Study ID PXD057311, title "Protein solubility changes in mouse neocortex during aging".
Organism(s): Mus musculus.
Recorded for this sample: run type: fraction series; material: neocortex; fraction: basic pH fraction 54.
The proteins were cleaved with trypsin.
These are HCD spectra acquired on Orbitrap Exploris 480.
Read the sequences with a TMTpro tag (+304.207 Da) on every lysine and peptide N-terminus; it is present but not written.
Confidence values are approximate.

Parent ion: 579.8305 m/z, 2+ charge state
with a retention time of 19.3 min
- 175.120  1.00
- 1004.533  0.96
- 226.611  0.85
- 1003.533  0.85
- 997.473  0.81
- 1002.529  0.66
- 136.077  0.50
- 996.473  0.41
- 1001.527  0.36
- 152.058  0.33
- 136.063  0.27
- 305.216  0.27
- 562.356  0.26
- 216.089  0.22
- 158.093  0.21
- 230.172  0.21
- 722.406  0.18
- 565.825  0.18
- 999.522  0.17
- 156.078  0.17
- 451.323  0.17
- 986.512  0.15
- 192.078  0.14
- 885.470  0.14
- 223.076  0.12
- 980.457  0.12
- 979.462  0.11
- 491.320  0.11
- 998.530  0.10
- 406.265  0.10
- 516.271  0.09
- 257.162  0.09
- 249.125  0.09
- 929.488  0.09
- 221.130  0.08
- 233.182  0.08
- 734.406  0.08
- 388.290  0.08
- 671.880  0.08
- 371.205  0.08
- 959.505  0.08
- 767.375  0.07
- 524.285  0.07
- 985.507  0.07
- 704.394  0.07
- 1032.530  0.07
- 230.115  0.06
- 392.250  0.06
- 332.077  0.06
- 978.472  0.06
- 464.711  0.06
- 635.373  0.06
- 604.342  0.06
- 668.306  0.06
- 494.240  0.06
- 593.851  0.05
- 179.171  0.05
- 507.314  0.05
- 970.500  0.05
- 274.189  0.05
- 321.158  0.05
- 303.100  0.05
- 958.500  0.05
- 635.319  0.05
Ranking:
1. TTQSYVR (confidence 99%)
Modifications: only the fixed ones
Molecular formula: C44[13C]7H84N12[15N]2O16
Monoisotopic mass: 1157.6365 Da
Mass error: +8.6 ppm
Explained intensity: 23%
Neutral mass: 1157.646 Da
Assigned peaks:
- 175.120  1.00 "y1"
- 1004.533  0.96 "unassigned"
- 226.611  0.85 "unassigned"
- 1003.533  0.85 "unassigned"
- 997.473  0.81 "unassigned"
- 1002.529  0.66 "unassigned"
- 136.077  0.50 "imm(Y)"
- 996.473  0.41 "unassigned"
- 1001.527  0.36 "unassigned"
- 152.058  0.33 "unassigned"
- 136.063  0.27 "unassigned"
- 305.216  0.27 "intact tag"
- 562.356  0.26 "unassigned"
- 216.089  0.22 "unassigned"
- 158.093  0.21 "y1-NH3"
- 230.172  0.21 "unassigned"
- 722.406  0.18 "b4"
- 565.825  0.18 "unassigned"
- 999.522  0.17 "unassigned"
- 156.078  0.17 "unassigned"
- 451.323  0.17 "unassigned"
- 986.512  0.15 "unassigned"
- 192.078  0.14 "unassigned"
- 885.470  0.14 "b5"
- 223.076  0.12 "unassigned"
- 980.457  0.12 "unassigned"
- 979.462  0.11 "unassigned"
- 491.320  0.11 "unassigned"
- 998.530  0.10 "unassigned"
- 406.265  0.10 "b1"
- 516.271  0.09 "unassigned"
- 257.162  0.09 "y2-NH3"
- 249.125  0.09 "unassigned"
- 929.488  0.09 "unassigned"
- 221.130  0.08 "unassigned"
- 233.182  0.08 "unassigned"
- 734.406  0.08 "unassigned"
- 388.290  0.08 "unassigned"
- 671.880  0.08 "unassigned"
- 371.205  0.08 "unassigned"
- 959.505  0.08 "unassigned"
- 767.375  0.07 "unassigned"
- 524.285  0.07 "y4"
- 985.507  0.07 "unassigned"
- 704.394  0.07 "b4-H2O"
- 1032.530  0.07 "unassigned"
- 230.115  0.06 "unassigned"
- 392.250  0.06 "unassigned"
- 332.077  0.06 "unassigned"
- 978.472  0.06 "unassigned"
- 464.711  0.06 "unassigned"
- 635.373  0.06 "b3"
- 604.342  0.06 "unassigned"
- 668.306  0.06 "unassigned"
- 494.240  0.06 "unassigned"
- 593.851  0.05 "unassigned"
- 179.171  0.05 "unassigned"
- 507.314  0.05 "b2"
- 970.500  0.05 "unassigned"
- 274.189  0.05 "y2"
- 321.158  0.05 "unassigned"
- 303.100  0.05 "unassigned"
- 958.500  0.05 "unassigned"
- 635.319  0.05 "y5-NH3"